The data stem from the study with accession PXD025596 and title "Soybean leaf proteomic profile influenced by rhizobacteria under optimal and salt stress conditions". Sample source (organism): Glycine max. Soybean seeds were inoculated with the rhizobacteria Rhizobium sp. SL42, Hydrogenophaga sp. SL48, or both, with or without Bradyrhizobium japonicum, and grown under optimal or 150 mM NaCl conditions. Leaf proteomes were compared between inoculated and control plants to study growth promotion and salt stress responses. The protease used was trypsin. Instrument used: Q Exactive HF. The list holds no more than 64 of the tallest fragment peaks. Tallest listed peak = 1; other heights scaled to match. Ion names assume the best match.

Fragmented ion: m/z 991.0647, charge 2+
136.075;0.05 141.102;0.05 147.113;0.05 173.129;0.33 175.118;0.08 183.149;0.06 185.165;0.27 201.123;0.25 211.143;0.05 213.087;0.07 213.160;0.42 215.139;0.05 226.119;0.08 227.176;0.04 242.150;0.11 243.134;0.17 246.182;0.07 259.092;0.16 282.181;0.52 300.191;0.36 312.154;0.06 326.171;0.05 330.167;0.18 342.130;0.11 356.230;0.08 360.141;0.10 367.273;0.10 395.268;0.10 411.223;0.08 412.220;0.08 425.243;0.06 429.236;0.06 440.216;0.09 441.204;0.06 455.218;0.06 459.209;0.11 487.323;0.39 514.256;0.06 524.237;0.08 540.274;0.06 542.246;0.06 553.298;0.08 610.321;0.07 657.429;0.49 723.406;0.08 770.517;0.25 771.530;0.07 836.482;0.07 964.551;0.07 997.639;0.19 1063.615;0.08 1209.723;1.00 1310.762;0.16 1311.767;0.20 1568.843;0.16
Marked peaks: y(1) at 147.113, int SI-CO at 173.129, a(2) at 185.165, int SI at 201.123, int PD at 213.087, b(2) at 213.160, int IE-CO at 215.139, int LI at 227.176, int LQ at 242.150, int IE at 243.134, y(2) at 246.182, int EE at 259.092, b(3)-H2O at 282.181, b(3) at 300.191, int SIE-H2O at 312.154, int SIE at 330.167, int EET-H2O at 342.130, y(3)-H2O at 356.230, int EET at 360.141, b(4)-H2O at 395.268, int VSIE at 429.236, int PDGGL at 440.216, int SIEE at 459.209, y(4) at 487.323, int PDGGLI at 553.298, y(6) at 657.429, y(7) at 770.517, y(10) at 997.639, y(12) at 1209.723, y(13) at 1310.762, y(13)+i at 1311.767, y(15) at 1568.843
Match: LVSIEETPDGGLIGILQVK [almost certain]
PTMs: none
Chemical formula: C89H153N21O29
Calculated mass: 1980.1143 Da
Mass error: +0.3 ppm
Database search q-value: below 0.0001
Order taken from the database: L1-V2, P8-D9, G10-L12, G14-I15, L16-Q17